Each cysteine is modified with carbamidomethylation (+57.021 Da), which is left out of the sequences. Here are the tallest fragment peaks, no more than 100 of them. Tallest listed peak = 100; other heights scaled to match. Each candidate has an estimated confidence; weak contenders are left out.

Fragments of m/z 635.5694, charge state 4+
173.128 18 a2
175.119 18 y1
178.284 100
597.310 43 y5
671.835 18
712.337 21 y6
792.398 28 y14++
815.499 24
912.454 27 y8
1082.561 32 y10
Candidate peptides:
#1 ISPMAVEEVIEMQGLSLDPTSHR [0.90]
Modified residues: none
Chemical formula: C108H179N29O37S2
Theoretical neutral mass: 2538.2458 Da
Precursor error: +1.1 ppm
Bond coverage: 6 of 22
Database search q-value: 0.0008
Taxon: Escherichia coli
Measured neutral mass: 2538.248 Da

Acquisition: Organism: Escherichia coli. Digested with trypsin. For these measurements the instrument was Orbitrap Fusion Lumos.